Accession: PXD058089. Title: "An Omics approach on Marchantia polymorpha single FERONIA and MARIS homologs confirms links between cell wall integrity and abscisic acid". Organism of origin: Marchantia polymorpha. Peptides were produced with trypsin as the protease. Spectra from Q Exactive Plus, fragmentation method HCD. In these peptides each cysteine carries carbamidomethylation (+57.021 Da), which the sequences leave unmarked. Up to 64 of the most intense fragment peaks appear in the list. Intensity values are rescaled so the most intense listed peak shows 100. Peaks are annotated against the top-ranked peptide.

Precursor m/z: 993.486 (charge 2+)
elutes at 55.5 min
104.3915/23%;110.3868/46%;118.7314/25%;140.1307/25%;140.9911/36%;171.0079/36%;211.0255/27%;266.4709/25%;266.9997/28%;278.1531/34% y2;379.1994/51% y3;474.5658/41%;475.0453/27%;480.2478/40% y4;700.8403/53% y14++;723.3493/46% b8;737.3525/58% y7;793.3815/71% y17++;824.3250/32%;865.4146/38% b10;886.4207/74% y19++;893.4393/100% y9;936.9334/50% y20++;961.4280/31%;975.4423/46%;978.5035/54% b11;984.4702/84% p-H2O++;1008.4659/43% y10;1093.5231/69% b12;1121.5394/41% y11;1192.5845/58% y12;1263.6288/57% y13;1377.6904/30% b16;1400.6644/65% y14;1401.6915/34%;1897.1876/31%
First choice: ITGEGGAHAAIDGVGAETTMK (very strong)
Modified residues: none; Molecular formula: C82H136N24O31S; Monoisotopic mass: 1984.9524 Da; From protein: Uncharacterized protein (AXG93_1626s1070, A0A176W7N7); Residues: 255-275; Taxon: Marchantia polymorpha; Residues the ladder does not order: G3-E4, G5-A7, G13-V14, G15-A16, M20-K21